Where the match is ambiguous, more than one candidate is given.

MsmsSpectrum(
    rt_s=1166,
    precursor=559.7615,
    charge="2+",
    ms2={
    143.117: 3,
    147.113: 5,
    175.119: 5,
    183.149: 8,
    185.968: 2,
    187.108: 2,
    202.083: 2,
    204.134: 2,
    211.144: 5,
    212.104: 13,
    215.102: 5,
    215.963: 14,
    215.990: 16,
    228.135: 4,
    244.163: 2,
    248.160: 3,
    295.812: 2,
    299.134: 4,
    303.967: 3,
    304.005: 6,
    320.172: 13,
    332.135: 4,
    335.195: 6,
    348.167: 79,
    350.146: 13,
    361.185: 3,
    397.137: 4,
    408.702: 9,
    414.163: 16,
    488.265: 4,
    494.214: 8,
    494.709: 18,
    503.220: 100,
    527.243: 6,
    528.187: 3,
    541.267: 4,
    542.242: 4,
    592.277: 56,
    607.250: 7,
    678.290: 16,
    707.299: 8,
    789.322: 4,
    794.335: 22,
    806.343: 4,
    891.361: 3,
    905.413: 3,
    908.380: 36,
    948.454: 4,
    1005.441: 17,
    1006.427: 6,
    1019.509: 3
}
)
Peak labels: y1 at 147.113; y2 at 248.160; y3 at 335.195; y5 at 592.277; y6 at 707.299; y7 at 794.335; y8 at 908.380; y9 at 1005.441; y9^2 at 503.220; b2 at 211.144; b5 at 527.243; y8-NH3 at 891.361; y9-H2O^2 at 494.214; y9-NH3^2 at 494.709; a2 at 183.149; internal NS at 202.083; internal PN at 212.104; internal PNS at 299.134; internal PNSD at 414.163
Possible identities: {"IPNSDPC(cam)STK": "99%"}
Mass error: +1.0 ppm; Species: Bos taurus; Neutral mass: 1117.508 Da
Likely co-fragmented peptide: VDVQAGGC(cam)EGK/2 at m/z 560.26, with y2 at 204.134; b2 at 215.102; y6 at 607.250; y7 at 678.290; y8 at 806.343; y9 at 905.413

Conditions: The sample material stems from Bos taurus. Sample conditions: material: testes parenchyma. The protein sample was treated with trypsin for digestion. MS instrument: Q Exactive | fragmentation: HCD.